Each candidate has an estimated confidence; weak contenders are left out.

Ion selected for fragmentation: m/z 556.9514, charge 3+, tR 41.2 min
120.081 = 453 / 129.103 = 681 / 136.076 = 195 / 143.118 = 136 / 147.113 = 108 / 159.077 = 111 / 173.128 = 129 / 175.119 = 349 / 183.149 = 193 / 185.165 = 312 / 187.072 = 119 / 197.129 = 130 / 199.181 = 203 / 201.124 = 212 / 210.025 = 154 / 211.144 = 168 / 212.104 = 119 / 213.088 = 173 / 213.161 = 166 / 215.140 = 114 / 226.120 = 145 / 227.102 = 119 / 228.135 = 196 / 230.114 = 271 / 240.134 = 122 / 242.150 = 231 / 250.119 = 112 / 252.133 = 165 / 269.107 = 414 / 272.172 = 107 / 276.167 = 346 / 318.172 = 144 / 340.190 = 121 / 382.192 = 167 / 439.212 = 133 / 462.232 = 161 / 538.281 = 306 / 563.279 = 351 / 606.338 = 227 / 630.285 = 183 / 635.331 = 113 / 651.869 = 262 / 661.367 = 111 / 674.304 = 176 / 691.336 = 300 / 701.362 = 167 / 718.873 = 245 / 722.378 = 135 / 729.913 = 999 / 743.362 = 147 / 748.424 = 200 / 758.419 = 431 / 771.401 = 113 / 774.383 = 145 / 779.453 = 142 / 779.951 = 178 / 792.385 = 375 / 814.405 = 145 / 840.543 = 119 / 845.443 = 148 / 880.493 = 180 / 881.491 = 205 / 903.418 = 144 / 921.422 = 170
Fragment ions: y1 = 175.119, y2 = 276.167, y4 = 462.232, y5 = 563.279, y6 = 691.336, y7 = 792.385, y8 = 921.422, b2 = 269.107, b3 = 382.192, b4 = 439.212, b5 = 538.281, b6 = 635.331, b6^2 = 318.172, b7 = 748.424, y6-NH3 = 674.304, y7-H2O = 774.383, y8-H2O = 903.418, internal PLE = 340.190
Assignment: MHIGVPLETQTGETR (confident)
Mods: none
Elemental formula: C70H117N21O24S
Calculated monoisotopic mass: 1667.8301 Da
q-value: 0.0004
Measured neutral mass: 1667.832 Da
Order not shown by the fragments: M1-H2, G12-E13

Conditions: The digesting enzyme was trypsin. Precursors were fragmented using HCD; instrument: Q Exactive HF.